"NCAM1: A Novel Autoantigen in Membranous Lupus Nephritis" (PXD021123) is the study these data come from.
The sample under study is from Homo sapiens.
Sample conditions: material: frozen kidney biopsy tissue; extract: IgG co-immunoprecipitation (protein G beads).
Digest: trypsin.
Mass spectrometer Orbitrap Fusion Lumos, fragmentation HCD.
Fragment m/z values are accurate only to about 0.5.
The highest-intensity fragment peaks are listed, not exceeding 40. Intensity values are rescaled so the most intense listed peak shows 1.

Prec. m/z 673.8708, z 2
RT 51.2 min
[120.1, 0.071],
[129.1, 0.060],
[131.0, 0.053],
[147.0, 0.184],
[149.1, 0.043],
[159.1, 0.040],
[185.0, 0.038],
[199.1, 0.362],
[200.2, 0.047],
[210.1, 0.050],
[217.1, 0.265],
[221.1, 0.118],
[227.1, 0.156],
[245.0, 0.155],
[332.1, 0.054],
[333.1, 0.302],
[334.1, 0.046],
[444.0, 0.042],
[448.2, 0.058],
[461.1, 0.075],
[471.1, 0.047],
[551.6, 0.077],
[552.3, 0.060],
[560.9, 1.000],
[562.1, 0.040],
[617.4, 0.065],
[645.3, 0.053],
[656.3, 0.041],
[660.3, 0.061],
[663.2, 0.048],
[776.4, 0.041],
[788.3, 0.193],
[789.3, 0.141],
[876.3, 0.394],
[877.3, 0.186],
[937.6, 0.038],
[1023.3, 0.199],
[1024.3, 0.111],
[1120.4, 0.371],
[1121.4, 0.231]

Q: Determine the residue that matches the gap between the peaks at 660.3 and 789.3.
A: Gap: 129.0 | Match: glutamate (E) | Residue mass: 129.0

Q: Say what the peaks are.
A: y1 +K 147.0; y2 +W 333.1; y3 +D 448.2; y5 +VL 660.3; y6 +E 789.3; y7 +S 876.3; y8 +F 1023.3; y9 +P 1120.4; y9^2 560.9; y10^2 +L 617.4; b2 +IL 227.1; b4 +PF 471.1; y1-H2O 129.1; a2 199.1; immonium W 159.1; y7 M+1 877.3; y8 M+1 1024.3; y9 M+1 1121.4

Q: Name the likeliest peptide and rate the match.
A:
* ILPFSEVLDWK (99%)

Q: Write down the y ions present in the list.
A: y1, y2, y3, y5, y6, y7, y8, y9 and y10.

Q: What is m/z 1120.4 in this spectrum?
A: m/z 1120.4 is assigned as y9, that is, the last 9 residues (PFSEVLDWK), charge 1+.